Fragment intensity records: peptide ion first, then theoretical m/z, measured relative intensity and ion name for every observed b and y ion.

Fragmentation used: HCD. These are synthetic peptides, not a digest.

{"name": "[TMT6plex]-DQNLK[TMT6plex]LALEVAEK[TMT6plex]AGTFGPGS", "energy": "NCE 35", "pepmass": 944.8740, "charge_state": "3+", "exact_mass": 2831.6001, "peaks": [[260.124, 0.56, "y3+"], [317.146, 0.32, "y4+"], [345.197, 0.24, "b1+"], [464.214, 0.11, "y5+"], [473.256, 0.05, "b2+"], [529.324, 0.42, "b5++"], [565.262, 0.03, "y6+"], [585.866, 0.53, "b6++"], [587.299, 0.13, "b3+"], [621.385, 0.83, "b7++"], [622.283, 0.02, "y7+"], [677.927, 0.54, "b8++"], [693.320, 0.06, "y8+"], [700.383, 0.08, "b4+"], [742.448, 1.00, "b9++"], [791.982, 0.47, "b10++"], [827.501, 0.30, "b11++"], [892.022, 0.22, "b12++"], [1050.578, 0.13, "y9+"], [1057.641, 0.10, "b5+"], [1070.651, 0.19, "b13++"], [1106.169, 0.21, "b14++"], [1134.680, 0.15, "b15++"], [1170.725, 0.07, "b6+"], [1179.621, 0.11, "y10+"], [1185.204, 0.14, "b16++"], [1241.762, 0.05, "b7+"], [1244.712, 0.13, "y20++"], [1250.658, 0.19, "y11+"], [1258.738, 0.10, "b17++"], [1287.249, 0.16, "b18++"], [1349.726, 0.09, "y12+"], [1354.846, 0.03, "b8+"], [1478.769, 0.07, "y13+"], [1591.853, 0.05, "y14+"], [1662.890, 0.04, "y15+"]]}

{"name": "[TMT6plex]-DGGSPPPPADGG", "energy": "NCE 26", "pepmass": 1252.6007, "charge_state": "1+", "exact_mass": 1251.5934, "peaks": [[345.197, 0.15, "b1+"], [513.230, 0.10, "y6+"], [546.272, 0.14, "b4+"], [610.283, 0.18, "y7+"], [643.325, 0.12, "b5+"], [707.336, 1.00, "y8+"], [740.378, 0.17, "b6+"], [794.368, 0.04, "y9+"], [837.430, 0.04, "b7+"], [908.411, 0.09, "y11+"], [1005.520, 0.09, "b9+"], [1120.547, 0.61, "b10+"], [1177.569, 0.04, "b11+"]]}

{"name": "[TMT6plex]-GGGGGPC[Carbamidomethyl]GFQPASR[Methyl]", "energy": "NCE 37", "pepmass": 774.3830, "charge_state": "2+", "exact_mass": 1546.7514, "peaks": [[189.135, 1.00, "y1+"], [276.167, 0.11, "y2+"], [287.192, 0.30, "b1+"], [344.213, 0.23, "b2+"], [347.204, 0.05, "y3+"], [401.235, 0.19, "b3+"], [444.257, 0.77, "y4+"], [458.256, 0.35, "b4+"], [515.278, 0.74, "b5+"], [572.315, 0.15, "y5+"], [719.383, 0.07, "y6+"], [772.361, 0.41, "b7+"], [776.405, 0.19, "y7+"], [829.382, 0.70, "b8+"], [936.436, 0.04, "y8+"], [976.451, 0.69, "b9+"], [1033.488, 0.19, "y9+"], [1090.510, 0.10, "y10+"], [1104.509, 0.85, "b10+"], [1147.531, 0.11, "y11+"], [1204.553, 0.09, "y12+"], [1261.574, 0.11, "y13+"], [1272.599, 0.07, "b12+"], [1359.631, 0.08, "b13+"]]}

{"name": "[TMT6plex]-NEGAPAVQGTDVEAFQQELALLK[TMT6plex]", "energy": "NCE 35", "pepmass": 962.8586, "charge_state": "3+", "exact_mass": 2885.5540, "peaks": [[376.276, 1.00, "y1+"], [473.256, 0.06, "b2+"], [489.360, 0.52, "y2+"], [530.277, 0.08, "b3+"], [601.314, 0.55, "b4+"], [602.444, 0.37, "y3+"], [673.481, 0.38, "y4+"], [698.367, 0.12, "b5+"], [769.404, 0.61, "b6+"], [786.565, 0.19, "y5+"], [868.473, 0.47, "b7+"], [915.608, 0.13, "y6+"], [996.531, 0.35, "b8+"], [1043.666, 0.14, "y7+"], [1154.600, 0.15, "b10+"], [1171.725, 0.10, "y8+"], [1269.627, 0.15, "b11+"], [1318.793, 0.10, "y9+"], [1368.696, 0.13, "b12+"], [1389.830, 0.06, "y10+"], [1497.738, 0.14, "b13+"], [1568.775, 0.08, "b14+"], [1715.844, 0.07, "b15+"]]}

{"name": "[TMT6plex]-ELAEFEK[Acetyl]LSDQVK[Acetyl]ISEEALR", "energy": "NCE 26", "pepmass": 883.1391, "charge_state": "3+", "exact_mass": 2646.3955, "peaks": [[175.119, 0.22, "y1+"], [288.203, 0.16, "y2+"], [359.240, 0.15, "y3+"], [488.283, 0.16, "y4+"], [543.811, 0.10, "y9++"], [559.800, 0.73, "b7++"], [616.342, 0.34, "b8++"], [617.325, 0.25, "y5+"], [659.858, 0.26, "b9++"], [672.377, 0.29, "b4+"], [704.357, 1.00, "y6+"], [817.441, 0.70, "y7+"], [819.445, 0.27, "b5+"], [830.935, 0.60, "b12++"], [915.988, 0.21, "b13++"], [948.488, 0.38, "b6+"], [987.547, 0.99, "y8+"], [1086.615, 0.33, "y9+"], [1118.593, 0.43, "b7+"], [1214.674, 0.11, "y10+"], [1231.677, 0.31, "b8+"], [1329.701, 0.13, "y11+"], [1416.733, 0.29, "y12+"]]}

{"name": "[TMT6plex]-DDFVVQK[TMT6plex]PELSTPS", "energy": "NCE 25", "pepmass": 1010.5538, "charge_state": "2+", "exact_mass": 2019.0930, "peaks": [[203.103, 0.06, "y2+"], [304.150, 0.03, "y3+"], [345.197, 0.06, "b1+"], [460.224, 0.18, "b2+"], [607.292, 0.04, "b3+"], [645.877, 0.17, "b7++"], [706.361, 0.09, "b4+"], [730.362, 0.12, "y7+"], [758.924, 0.18, "b9++"], [805.429, 0.10, "b5+"], [815.466, 0.22, "b10++"], [858.982, 0.21, "b11++"], [909.506, 1.00, "b12++"], [933.488, 0.07, "b6+"], [958.032, 0.03, "b13++"], [1087.620, 0.05, "y8+"], [1215.678, 0.03, "y9+"], [1290.746, 0.07, "b7+"], [1314.747, 0.02, "y10+"], [1560.883, 0.01, "y12+"]]}

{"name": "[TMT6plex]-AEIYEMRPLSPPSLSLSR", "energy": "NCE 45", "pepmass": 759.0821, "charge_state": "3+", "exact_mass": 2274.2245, "peaks": [[175.119, 0.85, "y1+"], [262.151, 0.13, "y2+"], [301.207, 0.41, "b1+"], [375.235, 0.11, "y3+"], [380.222, 0.03, "y7++"], [428.748, 0.05, "y8++"], [430.250, 1.00, "b2+"], [462.267, 0.11, "y4+"], [543.334, 0.69, "b3+"], [561.794, 0.09, "b7++"], [575.351, 0.06, "y5+"], [577.332, 0.04, "y11++"], [610.321, 0.03, "b8++"], [662.383, 0.10, "y6+"], [666.863, 0.05, "b9++"], [706.397, 0.48, "b4+"], [710.379, 0.23, "b10++"], [720.903, 0.08, "y13++"], [759.436, 0.32, "y7+"], [807.432, 0.18, "b12++"], [835.440, 0.59, "b5+"], [850.948, 0.05, "b13++"], [856.489, 0.41, "y8+"], [923.498, 0.03, "y16++"], [943.521, 0.17, "y9+"], [966.480, 0.12, "b6+"], [1056.605, 0.07, "y10+"], [1153.658, 0.36, "y11+"]]}

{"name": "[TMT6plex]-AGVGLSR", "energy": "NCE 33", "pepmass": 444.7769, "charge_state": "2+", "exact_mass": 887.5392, "peaks": [[175.119, 1.00, "y1+"], [262.151, 0.03, "y2+"], [301.207, 0.19, "b1+"], [358.229, 0.14, "b2+"], [432.257, 0.07, "y4+"], [457.297, 0.22, "b3+"], [514.319, 0.74, "b4+"], [531.325, 0.05, "y5+"], [588.346, 0.28, "y6+"], [627.403, 0.64, "b5+"], [714.435, 0.37, "b6+"]]}

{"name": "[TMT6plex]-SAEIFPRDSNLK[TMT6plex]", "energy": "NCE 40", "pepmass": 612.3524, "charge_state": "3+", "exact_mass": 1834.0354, "peaks": [[317.202, 0.16, "b1+"], [376.276, 0.36, "y1+"], [388.239, 0.18, "b2+"], [489.360, 0.16, "y2+"], [515.798, 0.05, "b7++"], [517.282, 1.00, "b3+"], [529.811, 0.10, "y7++"], [573.311, 0.11, "b8++"], [603.403, 0.08, "y3+"], [630.366, 0.62, "b4+"], [659.888, 0.17, "y9++"], [673.849, 0.06, "b10++"], [690.435, 0.24, "y4+"], [724.409, 0.04, "y10++"], [730.391, 0.04, "b11++"], [759.927, 0.10, "y11++"], [777.434, 0.36, "b5+"], [805.462, 0.21, "y5+"], [1058.616, 0.03, "y7+"], [1145.615, 0.02, "b8+"], [1205.684, 0.04, "y8+"]]}